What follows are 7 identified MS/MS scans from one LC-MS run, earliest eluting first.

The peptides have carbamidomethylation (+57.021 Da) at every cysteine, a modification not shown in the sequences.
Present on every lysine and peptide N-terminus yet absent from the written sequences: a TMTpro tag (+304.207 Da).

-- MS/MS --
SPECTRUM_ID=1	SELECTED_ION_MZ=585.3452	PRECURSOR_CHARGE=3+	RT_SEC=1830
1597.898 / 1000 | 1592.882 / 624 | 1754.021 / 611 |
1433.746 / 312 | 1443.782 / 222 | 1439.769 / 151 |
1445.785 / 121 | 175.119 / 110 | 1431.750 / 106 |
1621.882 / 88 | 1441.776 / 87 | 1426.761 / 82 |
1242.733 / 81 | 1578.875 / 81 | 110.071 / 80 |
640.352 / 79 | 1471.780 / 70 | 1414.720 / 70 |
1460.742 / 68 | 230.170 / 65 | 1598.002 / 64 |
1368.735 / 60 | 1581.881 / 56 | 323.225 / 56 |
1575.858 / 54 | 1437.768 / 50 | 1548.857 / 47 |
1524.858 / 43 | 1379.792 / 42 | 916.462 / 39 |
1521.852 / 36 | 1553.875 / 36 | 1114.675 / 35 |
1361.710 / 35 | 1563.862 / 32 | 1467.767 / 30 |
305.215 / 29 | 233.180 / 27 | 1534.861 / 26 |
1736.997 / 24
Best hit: TKFEQHTVR (high, 90%)
Share of listed intensity explained: 22%
Order taken from the database: T1-K2, F3-E4, T7-V8
Matched peaks: immonium H at 110.071, y1 at 175.119, whole tag at 305.215, y5 at 640.352, y7 at 916.462, b4 at 1114.675, b5 at 1242.733, b6 at 1379.792, precursor at 1754.021

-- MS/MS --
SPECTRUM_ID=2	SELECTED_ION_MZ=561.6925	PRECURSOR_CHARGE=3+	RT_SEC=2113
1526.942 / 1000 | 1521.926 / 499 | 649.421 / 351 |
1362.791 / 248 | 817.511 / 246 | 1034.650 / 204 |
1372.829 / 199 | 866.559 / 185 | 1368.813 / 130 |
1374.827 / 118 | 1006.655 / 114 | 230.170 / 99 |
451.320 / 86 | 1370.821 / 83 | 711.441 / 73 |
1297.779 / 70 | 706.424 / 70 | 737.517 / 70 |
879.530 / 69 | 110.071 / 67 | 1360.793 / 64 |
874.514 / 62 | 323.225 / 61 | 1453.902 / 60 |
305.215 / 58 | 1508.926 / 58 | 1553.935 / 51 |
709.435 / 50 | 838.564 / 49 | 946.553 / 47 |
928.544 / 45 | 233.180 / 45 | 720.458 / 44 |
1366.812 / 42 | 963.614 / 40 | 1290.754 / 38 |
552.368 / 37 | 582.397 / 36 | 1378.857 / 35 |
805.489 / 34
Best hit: KEPAPTK (very high, 99%)
Share of listed intensity explained: 32%
Order taken from the database: none
Matched peaks: whole tag at 305.215, y1 at 451.320, y2 at 552.368, y3 at 649.421, y4 at 720.458, b1 at 737.517, y5 at 817.511, a2 at 838.564, b2 at 866.559, y6-H2O at 928.544, y6 at 946.553, b3 at 963.614, a4 at 1006.655, b4 at 1034.650

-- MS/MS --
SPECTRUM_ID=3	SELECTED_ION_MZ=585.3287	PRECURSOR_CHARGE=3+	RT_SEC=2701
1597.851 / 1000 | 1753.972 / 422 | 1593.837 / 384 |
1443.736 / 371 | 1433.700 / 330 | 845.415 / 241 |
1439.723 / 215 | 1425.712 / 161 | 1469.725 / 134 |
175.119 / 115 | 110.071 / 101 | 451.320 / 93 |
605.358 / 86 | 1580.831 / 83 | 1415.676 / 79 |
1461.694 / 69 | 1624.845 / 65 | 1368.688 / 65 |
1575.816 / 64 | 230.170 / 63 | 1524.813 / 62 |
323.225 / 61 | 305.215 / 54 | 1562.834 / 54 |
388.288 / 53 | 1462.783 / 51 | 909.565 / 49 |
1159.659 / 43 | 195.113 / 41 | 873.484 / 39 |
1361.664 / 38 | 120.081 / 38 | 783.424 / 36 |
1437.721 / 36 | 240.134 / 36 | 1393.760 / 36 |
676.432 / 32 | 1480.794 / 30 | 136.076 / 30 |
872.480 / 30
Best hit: GKDYSFSSVR (high, 90%)
Share of listed intensity explained: 23%
Order taken from the database: G1-D3, Y4-S5, F6-S7
Matched peaks: immonium F at 120.081, immonium Y at 136.076, y1 at 175.119, whole tag at 305.215, y7 at 845.415, b3 at 909.565, b5 at 1159.659, b7 at 1393.760, b8-H2O at 1462.783, b8 at 1480.794, b9-NH3 at 1562.834, precursor at 1753.972

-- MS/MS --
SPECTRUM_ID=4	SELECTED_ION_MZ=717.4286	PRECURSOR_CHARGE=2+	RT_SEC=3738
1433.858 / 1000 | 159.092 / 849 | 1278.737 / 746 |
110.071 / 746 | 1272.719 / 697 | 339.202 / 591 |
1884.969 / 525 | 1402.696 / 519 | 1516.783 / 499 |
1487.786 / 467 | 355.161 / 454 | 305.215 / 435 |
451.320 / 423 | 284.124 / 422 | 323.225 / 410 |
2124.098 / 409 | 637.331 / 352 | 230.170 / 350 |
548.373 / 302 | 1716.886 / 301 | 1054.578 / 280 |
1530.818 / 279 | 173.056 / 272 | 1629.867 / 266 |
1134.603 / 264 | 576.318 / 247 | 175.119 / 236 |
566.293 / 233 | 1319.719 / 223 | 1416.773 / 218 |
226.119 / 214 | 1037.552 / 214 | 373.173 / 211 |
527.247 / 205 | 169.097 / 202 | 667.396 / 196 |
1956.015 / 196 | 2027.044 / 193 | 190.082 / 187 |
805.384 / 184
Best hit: TFTLSEK (high, 90%)
Share of listed intensity explained: 14%
Order taken from the database: T1-L4, S5-E6
Matched peaks: whole tag at 305.215, y1 at 451.320, y3 at 667.396, precursor at 1433.858

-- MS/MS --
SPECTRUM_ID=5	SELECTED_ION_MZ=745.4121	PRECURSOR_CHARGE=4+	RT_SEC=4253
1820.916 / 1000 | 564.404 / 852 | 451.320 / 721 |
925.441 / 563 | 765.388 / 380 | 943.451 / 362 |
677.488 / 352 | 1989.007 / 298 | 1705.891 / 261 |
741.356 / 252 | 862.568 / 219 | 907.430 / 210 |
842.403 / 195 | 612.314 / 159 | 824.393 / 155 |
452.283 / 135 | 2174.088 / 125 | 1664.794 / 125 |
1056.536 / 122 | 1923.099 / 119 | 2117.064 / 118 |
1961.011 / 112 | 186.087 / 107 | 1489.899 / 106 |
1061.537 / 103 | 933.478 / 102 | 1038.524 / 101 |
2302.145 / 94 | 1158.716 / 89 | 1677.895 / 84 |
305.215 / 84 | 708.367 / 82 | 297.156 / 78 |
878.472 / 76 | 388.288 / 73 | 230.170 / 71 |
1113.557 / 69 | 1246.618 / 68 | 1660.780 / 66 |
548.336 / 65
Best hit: FCETTIGCKDPAQGQLLK (very high, 99%)
Share of listed intensity explained: 88%
Order taken from the database: C8-K9, P11-A12
Matched peaks: internal QG at 186.087, internal PAQ at 297.156, whole tag at 305.215, y1 at 451.320, b1 at 452.283, internal KD at 548.336, y2 at 564.404, b2 at 612.314, y3 at 677.488, internal CKD at 708.367, b3 at 741.356, internal GCKD at 765.388, b4-H2O at 824.393, b4 at 842.403, y5 at 862.568, b5-H2O at 925.441, b5 at 943.451, b6-H2O at 1038.524, b6 at 1056.536, b7 at 1113.557, y8 at 1158.716, a9 at 1677.895, b9 at 1705.891, b10 at 1820.916, y12 at 1923.099, a12 at 1961.011, b12 at 1989.007, b13 at 2117.064, b14 at 2174.088, b15 at 2302.145

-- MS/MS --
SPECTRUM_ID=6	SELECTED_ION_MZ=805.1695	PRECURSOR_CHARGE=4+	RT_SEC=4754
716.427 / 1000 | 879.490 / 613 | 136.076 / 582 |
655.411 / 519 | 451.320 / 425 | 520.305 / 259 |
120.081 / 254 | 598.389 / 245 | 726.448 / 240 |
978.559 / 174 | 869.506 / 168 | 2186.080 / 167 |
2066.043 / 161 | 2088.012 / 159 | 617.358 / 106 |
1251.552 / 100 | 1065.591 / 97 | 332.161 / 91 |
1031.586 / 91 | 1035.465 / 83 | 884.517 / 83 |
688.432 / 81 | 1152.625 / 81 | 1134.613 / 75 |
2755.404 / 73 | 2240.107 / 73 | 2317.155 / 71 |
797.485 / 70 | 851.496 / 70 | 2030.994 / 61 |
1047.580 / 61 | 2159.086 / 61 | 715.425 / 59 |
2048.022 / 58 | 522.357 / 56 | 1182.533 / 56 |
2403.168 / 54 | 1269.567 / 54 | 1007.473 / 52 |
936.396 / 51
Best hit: NTPVYVSSPTWENHNGVFSAAGFK (very high, 99%)
Share of listed intensity explained: 83%
Order taken from the database: N1-T2, P9-N15
Matched peaks: immonium F at 120.081, immonium Y at 136.076, y1 at 451.320, b2 at 520.305, y2 at 598.389, b3 at 617.358, y3 at 655.411, a4 at 688.432, b4 at 716.427, y4 at 726.448, y5 at 797.485, a5 at 851.496, b5 at 879.490, y6 at 884.517, b6 at 978.559, y7 at 1031.586, b7-H2O at 1047.580, b7 at 1065.591, b8-H2O at 1134.613, b8 at 1152.625, b15 at 2030.994, y16-H2O at 2048.022, y16 at 2066.043, b16 at 2088.012, y18 at 2240.107, b19-H2O at 2403.168

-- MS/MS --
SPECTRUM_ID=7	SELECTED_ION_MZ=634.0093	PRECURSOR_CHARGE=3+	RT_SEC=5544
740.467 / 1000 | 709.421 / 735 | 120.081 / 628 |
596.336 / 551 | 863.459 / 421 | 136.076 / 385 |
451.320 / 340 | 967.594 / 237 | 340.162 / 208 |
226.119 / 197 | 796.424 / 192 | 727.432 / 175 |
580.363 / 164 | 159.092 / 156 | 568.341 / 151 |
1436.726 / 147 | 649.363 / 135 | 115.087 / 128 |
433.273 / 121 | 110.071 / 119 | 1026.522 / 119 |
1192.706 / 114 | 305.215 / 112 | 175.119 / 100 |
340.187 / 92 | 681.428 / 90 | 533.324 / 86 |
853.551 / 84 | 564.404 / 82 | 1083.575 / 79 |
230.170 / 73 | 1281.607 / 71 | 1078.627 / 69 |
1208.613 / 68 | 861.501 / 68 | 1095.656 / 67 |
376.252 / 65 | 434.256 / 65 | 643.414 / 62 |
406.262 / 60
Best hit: TWGVDYFFEK (very high, 99%)
Share of listed intensity explained: 44%
Order taken from the database: W2-G3, V4-D5
Matched peaks: immonium F at 120.081, immonium Y at 136.076, immonium W at 159.092, whole tag at 305.215, b1 at 406.262, y1 at 451.320, y2 at 580.363, b3 at 649.363, y3-H2O at 709.421, y3 at 727.432, b5 at 863.459, b6 at 1026.522

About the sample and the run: The biological material was derived from Rattus norvegicus. The sample: material: hippocampus; time: young adult (8 weeks old at start); tmt mix: ethanol gavage and water gavage rats; fraction: 10. Proteolysis was carried out with trypsin. Acquisition instrument: Q Exactive HF.